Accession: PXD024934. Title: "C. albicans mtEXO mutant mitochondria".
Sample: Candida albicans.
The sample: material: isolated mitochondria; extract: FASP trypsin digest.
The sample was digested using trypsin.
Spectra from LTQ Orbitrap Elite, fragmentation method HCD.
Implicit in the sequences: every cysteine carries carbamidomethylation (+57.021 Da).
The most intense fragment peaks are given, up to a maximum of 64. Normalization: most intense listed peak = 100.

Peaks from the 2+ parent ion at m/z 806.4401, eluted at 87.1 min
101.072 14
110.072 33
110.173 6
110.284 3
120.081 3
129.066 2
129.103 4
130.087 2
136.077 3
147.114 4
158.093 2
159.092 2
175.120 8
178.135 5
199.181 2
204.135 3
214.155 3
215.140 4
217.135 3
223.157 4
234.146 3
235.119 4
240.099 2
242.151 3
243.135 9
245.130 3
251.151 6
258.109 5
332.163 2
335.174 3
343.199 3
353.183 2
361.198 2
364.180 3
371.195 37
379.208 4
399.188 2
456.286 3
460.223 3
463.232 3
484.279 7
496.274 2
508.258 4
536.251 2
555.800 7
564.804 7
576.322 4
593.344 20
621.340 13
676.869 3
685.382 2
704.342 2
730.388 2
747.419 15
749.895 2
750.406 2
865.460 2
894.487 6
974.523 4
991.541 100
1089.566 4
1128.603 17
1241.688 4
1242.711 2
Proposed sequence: IEQLHPFPYAQLR, probability 0.99
Modified residues: none
Molecular formula: C76H114N20O19
Explained intensity: 84%
Bonds covered: 8 of 12
Protein's organism: Candida albicans
Measured neutral mass: 1610.866 Da
Residues the ladder does not order: P8-L12
Fragment ions: 991.541 is y8, 371.195 is b3, 110.072 is imm H, 593.344 is a5, 1128.603 is y9, 747.419 is y6, 101.072 is imm Q, 621.340 is b5, 243.135 is b2, 175.120 is y1, 484.279 is b4, 564.804 is y9²⁺, 894.487 is y7, 251.151 is int LH, 258.109 is int EQ, 215.140 is a2, 235.119 is int HP, 223.157 is int LH-CO, 1241.688 is y10, 974.523 is y8-NH3, 379.208 is int QLH, 217.135 is int PF-CO, 456.286 is a4, 343.199 is a3, 242.151 is int QL, 214.155 is int QL-CO, 460.223 is int PYAQ, 245.130 is int PF, 676.869 is y11-NH3²⁺, 136.077 is imm Y, 120.081 is imm F, 730.388 is y6-NH3, 158.093 is y1-NH3, 240.099 is int EQ-H2O, 685.382 is y11²⁺, 353.183 is b3-H2O, 865.460 is b7, 749.895 is y12²⁺, 332.163 is int PYA, 496.274 is y8²⁺, 704.342 is int PFPYAQ